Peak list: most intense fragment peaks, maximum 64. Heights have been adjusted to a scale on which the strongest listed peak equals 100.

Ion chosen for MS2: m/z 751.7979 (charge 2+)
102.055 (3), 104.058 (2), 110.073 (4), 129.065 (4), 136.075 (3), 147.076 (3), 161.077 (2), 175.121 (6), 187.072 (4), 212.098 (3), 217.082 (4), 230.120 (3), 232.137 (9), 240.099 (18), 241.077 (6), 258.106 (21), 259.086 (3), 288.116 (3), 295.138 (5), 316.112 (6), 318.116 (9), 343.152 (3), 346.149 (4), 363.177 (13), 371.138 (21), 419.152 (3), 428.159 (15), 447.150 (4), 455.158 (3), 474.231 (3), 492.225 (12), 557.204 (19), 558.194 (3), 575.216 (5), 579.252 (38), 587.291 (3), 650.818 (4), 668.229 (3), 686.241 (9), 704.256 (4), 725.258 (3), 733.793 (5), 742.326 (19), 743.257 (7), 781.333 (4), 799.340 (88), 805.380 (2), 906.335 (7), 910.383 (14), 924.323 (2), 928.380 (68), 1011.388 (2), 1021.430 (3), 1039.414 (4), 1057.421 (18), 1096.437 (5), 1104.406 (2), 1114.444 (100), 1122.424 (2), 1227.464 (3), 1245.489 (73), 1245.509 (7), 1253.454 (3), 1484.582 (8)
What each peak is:
  175.121 y_1 +R
  232.137 y_2 +G
  363.177 y_3 +M
  492.225 y_4 +E
  579.252 y_5 +S
  742.326 y_6 +Y
  799.340 y_7 +G
  928.380 y_8 +E
  1057.421 y_9 +E
  1114.444 y_10 +G
  1245.489 y_11 +M
  258.106 b_2 +EQ
  575.216 b_5 +MGE
  704.256 b_6 +E
  924.323 b_8 +GY
  1011.388 b_9 +S
  346.149 y_3-17
  781.333 y_7-18
  910.383 y_8-18
  1039.414 y_9-18
  1096.437 y_10-18
  1227.464 y_11-18
  240.099 b_2-18
  241.077 b_2-17
  371.138 b_3-18
  428.159 b_4-18
  557.204 b_5-18
  558.194 b_5-17
  686.241 b_6-18
  743.257 b_7-18
  906.335 b_8-18
  1122.424 b_10-18
  1253.454 b_11-18
  102.055 a_1
  187.072 int(GE)
  217.082 int(SE)
  316.112 int(GEE)
  136.075 imm Y
Putative peptide: EQMGEEGYSEMGR (secure)
Mods: none | Molecular formula: C59H91N17O25S2 | Calculated mass: 1501.5813 Da | Error: -0.1 ppm | Bonds covered: 11 of 12 | Observed mass: 1501.581 Da | Stretches of unproven order: E1-Q2

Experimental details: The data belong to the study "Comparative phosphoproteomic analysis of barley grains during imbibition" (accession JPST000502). Embryos from imbibed half-grains were extracted in 8 M urea, digested with Lys-C and trypsin, and SDB-XC desalted. Phosphopeptides were enriched by HAMMOC titania tips and analysed by LC-MS/MS on a TripleTOF 5600. Experimental condition: organism: Hordeum vulgare; strain: Golden Promise; material: embryo; extract: phosphopeptide enrichment (HAMMOC, titania). Digest: trypsin. Instrument for these spectra: TripleTOF 5600.